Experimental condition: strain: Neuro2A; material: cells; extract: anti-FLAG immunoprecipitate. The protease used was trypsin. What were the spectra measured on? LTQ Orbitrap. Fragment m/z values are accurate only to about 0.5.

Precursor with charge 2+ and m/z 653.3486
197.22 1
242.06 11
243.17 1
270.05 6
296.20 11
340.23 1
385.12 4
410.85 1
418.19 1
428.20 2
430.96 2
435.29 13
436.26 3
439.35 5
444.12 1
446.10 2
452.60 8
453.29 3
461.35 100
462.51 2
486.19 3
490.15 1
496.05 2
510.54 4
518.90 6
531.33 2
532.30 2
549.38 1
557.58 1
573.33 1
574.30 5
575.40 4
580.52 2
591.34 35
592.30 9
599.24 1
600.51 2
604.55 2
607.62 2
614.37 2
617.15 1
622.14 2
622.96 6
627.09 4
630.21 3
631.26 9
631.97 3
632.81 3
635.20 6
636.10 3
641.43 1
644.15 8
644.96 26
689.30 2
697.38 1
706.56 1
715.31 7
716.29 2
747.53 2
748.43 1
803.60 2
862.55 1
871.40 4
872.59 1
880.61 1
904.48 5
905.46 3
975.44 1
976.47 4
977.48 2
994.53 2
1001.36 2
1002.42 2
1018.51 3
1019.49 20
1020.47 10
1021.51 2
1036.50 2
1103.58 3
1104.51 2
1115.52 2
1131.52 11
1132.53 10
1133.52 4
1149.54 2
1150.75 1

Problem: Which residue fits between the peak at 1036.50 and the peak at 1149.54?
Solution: The step is 113.04; leucine or isoleucine (L/I) has residue mass 113.08 and matches it.

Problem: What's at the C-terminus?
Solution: Residue: arginine (R).

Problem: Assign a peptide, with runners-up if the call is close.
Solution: [Carbamidomethyl]-VLDTNDRFLR (90%)

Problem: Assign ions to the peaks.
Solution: 242.06 a2 | 270.05 b2 | 385.12 b3 | 435.29 y3 | 436.26 y3 iso1 | 461.35 y7^2 | 486.19 b4 | 518.90 y8^2 | 574.30 y4-NH3 | 591.34 y4 | 592.30 y4 iso1 | 689.30 y5-NH3 | 715.31 b6 | 716.29 b6 iso1 | 871.40 b7 | 872.59 b7 iso1 | 904.48 y7-NH3 | 905.46 y7-NH3 iso1 | 1001.36 b8-NH3 | 1019.49 y8-NH3 | 1020.47 y8-NH3 iso1 | 1036.50 y8 | 1103.58 a9 | 1131.52 b9 | 1149.54 y9

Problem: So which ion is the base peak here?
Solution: At m/z 461.35 the ion is y7^2, which denotes the last 7 residues (TNDRFLR), charge 2+.